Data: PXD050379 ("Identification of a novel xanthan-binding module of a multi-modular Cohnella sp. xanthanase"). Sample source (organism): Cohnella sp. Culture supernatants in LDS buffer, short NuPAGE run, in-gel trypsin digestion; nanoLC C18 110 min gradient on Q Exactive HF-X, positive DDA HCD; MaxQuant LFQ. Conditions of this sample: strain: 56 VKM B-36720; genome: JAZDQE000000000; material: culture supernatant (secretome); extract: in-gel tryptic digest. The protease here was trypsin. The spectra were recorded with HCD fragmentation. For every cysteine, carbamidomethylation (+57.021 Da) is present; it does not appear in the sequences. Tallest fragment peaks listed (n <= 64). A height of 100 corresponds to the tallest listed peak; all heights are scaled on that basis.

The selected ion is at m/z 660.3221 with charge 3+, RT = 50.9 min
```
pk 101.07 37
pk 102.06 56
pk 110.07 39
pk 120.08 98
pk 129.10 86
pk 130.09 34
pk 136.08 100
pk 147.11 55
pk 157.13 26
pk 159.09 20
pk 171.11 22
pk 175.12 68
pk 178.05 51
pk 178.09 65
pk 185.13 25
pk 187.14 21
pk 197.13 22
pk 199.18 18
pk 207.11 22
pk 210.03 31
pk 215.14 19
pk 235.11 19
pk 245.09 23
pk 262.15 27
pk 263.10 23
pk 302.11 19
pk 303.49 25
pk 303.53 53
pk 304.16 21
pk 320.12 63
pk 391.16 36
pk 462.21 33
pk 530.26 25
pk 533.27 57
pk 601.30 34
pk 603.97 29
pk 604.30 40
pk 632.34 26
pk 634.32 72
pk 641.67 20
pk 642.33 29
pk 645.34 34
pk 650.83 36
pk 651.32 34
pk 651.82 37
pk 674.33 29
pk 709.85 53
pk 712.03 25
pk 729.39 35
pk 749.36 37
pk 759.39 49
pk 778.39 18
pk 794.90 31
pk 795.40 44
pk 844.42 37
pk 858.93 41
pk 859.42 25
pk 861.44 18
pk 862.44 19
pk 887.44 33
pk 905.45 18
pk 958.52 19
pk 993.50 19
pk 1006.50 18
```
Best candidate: [+42.0106]-YGGAAVAFDQIDKAPEER
How sure: probable, 90%
Formula: C87H131N23O30 | Calculated mass: 1977.9432 Da | Error: +0.6 ppm | Backbone bonds with an ion: 13 of 17 | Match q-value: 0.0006 | Protein match: Elongation factor Tu (tuf, A0ABT6T976) | Location: 40-57 | Stretches of unproven order: F8-I11, P15-E16
Fragment annotation: 101.07 is immonium Q | 102.06 is immonium E | 120.08 is immonium F | 136.08 is immonium Y | 171.11 is internal AV | 175.12 is y1 | 178.09 is a1 | 235.11 is a2 | 245.09 is b2-18 | 263.10 is b2 | 302.11 is b3-18 | 304.16 is y2 | 320.12 is b3 | 391.16 is b4 | 462.21 is b5 | 530.26 is y4 | 601.30 is y5 | 674.33 is y11^2+ | 709.85 is y12^2+ | 729.39 is y6 | 759.39 is y13^2+ | 794.90 is y14^2+ | 795.40 is y14^2+ iso1 | 844.42 is y7 | 858.93 is y16^2+ | 887.44 is y17^2+